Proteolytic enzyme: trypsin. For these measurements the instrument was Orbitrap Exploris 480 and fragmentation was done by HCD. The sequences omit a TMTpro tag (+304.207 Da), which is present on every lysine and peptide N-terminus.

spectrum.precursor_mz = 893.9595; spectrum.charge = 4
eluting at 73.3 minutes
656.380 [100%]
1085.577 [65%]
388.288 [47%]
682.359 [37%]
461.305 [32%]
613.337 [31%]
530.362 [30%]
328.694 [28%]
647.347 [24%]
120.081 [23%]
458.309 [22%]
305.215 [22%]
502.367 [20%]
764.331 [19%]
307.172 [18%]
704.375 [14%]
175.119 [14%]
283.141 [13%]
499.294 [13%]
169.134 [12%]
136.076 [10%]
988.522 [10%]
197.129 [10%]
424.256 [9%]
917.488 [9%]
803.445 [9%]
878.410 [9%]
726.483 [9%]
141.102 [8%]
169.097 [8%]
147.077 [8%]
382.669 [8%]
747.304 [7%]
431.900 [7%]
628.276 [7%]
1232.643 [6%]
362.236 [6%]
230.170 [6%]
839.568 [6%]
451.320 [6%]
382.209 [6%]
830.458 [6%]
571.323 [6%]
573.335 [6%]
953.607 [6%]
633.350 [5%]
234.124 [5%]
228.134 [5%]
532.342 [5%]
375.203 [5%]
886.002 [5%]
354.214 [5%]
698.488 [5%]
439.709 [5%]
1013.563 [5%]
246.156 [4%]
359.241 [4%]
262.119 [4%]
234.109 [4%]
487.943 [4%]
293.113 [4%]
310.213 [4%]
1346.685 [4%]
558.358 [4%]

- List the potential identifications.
  - GHNC[Trioxidation]PKPVLNFYEANFPANVMDVIAR | highly likely, 90%

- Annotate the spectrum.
  120.081 = Imm-F; 136.076 = Imm-Y; 175.119 = y1; 246.156 = y2; 283.141 = PAN internal; 305.215 = intact tag; 307.172 = b3^2+; 310.213 = PVL internal; 359.241 = y3; 362.236 = b1; 375.203 = LNF internal; 382.209 = PANV internal; 382.669 = b4^2+; 424.256 = PVLN internal; 431.900 = b6^3+; 458.309 = y4; 499.294 = b2; 571.323 = PVLNF internal; 573.335 = y5; 613.337 = b3; 628.276 = PANVMD internal; 647.347 = b6^2+; 704.375 = y6; 726.483 = PKPV internal; 747.304 = b4-17; 764.331 = b4; 803.445 = y7; 839.568 = PKPVL internal; 917.488 = y8; 953.607 = PKPVLN internal; 988.522 = y9; 1085.577 = y10; 1232.643 = y11; 1346.685 = y12

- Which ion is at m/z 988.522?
  You are looking at y9 at m/z 988.522, which corresponds to the last 9 residues (ANVMDVIAR), charge 1+.

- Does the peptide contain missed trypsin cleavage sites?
  None.